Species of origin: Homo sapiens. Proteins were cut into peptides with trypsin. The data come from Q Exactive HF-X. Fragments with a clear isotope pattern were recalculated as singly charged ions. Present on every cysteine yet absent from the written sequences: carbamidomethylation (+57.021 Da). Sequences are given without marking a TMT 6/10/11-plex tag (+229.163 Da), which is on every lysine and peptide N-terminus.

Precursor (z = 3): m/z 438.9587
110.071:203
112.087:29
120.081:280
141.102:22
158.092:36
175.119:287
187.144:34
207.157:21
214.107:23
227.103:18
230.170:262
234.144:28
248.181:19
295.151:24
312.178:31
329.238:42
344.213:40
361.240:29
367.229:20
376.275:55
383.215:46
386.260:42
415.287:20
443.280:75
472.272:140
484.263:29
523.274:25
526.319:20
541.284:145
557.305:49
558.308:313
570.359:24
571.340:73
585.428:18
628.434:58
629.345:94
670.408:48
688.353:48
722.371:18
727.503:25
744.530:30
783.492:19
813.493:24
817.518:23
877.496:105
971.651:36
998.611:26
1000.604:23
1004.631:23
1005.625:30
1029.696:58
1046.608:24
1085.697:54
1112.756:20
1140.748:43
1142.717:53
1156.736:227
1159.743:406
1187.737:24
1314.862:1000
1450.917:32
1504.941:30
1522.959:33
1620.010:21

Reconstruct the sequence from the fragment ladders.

Precursor (3+) at m/z 438.9587: neutral mass 1313.854 Da.

y series, read from the C-terminus, beginning at water plus a proton (19.018):
y1 175.119: +156.101 = R
y ion 744.530: +569.411 = an unread stretch
y ion 971.651: +227.121 = a gap that fits A + R, or L/I + N, or Q + V (order open)
Remaining mass between the last y ion and MH+: 343.21 = N with the terminal +229.16

We read the b series from the N-terminus, starting from a proton (1.007):
b1 344.213: +343.206 = N with the terminal +229.16
b2 472.272: +128.059 = Q
b3 571.340: +99.068 = V
b4 670.408: +99.068 = V
b5 783.492: +113.084 = L/I
b6 1140.748: +357.256 = K(+229.16)
Whole peptide (MH+, less water) minus the last b ion: 156.10 = R

NQVVLKR matches; calculated mass 1313.855 Da. The steps do not tell L from I, so the letters chosen there are not shown by the ladders.

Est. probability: 0.99
Explained peaks:
112.087  Imm-R-NH3
158.092  y1-NH3
175.119  y1
230.170  tag ion
344.213  b1
472.272  b2
571.340  b3
628.434  y3-NH3
670.408  b4
727.503  y4-NH3
744.530  y4
783.492  b5
971.651  y6
1112.756  a6
1140.748  b6
1314.862  prec